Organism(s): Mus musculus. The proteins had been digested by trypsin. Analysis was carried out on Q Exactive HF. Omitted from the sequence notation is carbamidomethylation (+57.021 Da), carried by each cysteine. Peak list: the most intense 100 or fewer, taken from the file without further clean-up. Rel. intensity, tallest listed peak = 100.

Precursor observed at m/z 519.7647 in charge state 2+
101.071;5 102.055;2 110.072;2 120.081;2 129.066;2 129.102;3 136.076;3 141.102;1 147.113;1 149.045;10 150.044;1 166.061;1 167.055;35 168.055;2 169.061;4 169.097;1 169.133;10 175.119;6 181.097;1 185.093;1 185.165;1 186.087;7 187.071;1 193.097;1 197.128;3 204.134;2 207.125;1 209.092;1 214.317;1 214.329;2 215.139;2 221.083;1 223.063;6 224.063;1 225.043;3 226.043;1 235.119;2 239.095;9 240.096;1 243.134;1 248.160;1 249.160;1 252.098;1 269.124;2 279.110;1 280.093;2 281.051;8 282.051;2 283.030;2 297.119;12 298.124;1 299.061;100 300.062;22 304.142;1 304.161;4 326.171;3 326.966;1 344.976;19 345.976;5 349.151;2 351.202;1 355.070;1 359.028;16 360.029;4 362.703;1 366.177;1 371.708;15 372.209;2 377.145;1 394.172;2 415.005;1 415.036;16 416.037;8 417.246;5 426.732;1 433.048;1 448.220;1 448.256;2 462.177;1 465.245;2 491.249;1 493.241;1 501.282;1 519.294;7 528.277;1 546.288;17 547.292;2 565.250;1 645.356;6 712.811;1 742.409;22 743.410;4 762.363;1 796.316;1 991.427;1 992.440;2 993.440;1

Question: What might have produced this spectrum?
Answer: [-17.0265]-QGQPVEIER
Conf.: 99%

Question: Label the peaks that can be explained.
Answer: Q immonium 101.071, E immonium 102.055, b2 169.061, y1 175.119, a3 269.124, b3-H2O 279.110, b3-NH3 280.093, b3 297.119, b3 M+1 298.124, y2 304.161, internal PVE 326.171, y6-H2O++ 362.703, a4 366.177, y6++ 371.708, y6++ M+1 372.209, b4-NH3 377.145, b4 394.172, y3 417.246, y7-H2O++ 426.732, a5 465.245, b5 493.241, y4-H2O 528.277, y4 546.288, y4 M+1 547.292, y5 645.356, y6 742.409, y6 M+1 743.410

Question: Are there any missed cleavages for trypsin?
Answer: No.

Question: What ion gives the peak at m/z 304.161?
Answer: The ion y2 accounts for m/z 304.161: the last 2 residues (ER), charge 1+.

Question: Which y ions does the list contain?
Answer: y1, y2, y3, y4, y5 and y6.